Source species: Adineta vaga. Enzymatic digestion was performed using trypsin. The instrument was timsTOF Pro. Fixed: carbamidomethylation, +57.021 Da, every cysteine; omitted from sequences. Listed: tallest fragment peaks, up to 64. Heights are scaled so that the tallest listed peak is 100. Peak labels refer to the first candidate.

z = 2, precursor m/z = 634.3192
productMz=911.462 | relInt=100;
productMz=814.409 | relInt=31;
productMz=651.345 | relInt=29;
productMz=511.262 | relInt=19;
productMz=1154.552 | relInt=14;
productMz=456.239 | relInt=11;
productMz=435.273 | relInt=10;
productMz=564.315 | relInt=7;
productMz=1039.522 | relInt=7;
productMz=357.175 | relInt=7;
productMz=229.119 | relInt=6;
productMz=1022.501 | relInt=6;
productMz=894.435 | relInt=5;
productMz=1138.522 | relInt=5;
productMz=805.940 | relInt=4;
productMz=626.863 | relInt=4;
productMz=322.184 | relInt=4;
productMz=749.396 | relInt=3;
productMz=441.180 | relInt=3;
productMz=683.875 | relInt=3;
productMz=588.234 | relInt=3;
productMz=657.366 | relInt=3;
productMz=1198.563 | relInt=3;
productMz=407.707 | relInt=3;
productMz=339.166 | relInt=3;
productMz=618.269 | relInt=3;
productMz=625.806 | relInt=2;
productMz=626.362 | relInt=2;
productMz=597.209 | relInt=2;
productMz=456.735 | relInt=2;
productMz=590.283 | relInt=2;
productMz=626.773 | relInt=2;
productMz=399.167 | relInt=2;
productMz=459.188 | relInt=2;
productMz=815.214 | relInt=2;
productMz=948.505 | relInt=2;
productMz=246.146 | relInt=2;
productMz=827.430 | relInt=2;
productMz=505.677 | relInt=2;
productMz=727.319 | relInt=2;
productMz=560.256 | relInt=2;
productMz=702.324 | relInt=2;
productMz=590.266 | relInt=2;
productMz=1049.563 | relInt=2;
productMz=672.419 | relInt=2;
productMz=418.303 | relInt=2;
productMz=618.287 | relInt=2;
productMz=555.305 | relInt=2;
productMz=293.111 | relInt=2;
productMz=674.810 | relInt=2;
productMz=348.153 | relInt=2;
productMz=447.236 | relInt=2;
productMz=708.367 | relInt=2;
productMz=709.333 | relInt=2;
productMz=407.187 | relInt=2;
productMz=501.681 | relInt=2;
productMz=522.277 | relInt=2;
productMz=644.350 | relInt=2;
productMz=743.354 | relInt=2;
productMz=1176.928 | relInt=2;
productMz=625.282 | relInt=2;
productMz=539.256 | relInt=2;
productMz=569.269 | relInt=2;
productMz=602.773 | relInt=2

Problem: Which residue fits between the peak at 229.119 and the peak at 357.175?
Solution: Gap of 128.056 observed, consistent with residue mass 128.059 for glutamine (Q).

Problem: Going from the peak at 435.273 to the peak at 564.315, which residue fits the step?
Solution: They sit 129.042 apart, and that matches glutamate (E) (residue mass 129.043).

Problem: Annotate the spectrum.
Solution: y2 +FR (322.184), y3 +I (435.273), y4 +E (564.315), y5 +S (651.345), y6 +Y (814.409), y6++ (407.707), y7 +P (911.462), y7++ (456.239), y8 +Q (1039.522), y9 +D (1154.552), b2 +ID (229.119), b3 +Q (357.175), y7-NH3 (894.435), y7-H2O++ (447.236), y8-NH3 (1022.501), y8-H2O++ (511.262), y9-NH3++ (569.269), b3-H2O (339.166), p-NH3++ (625.806), internal-PYS (348.153), internal-PYSEI (590.283)

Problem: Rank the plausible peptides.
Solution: IDQPYSEIFR [99%]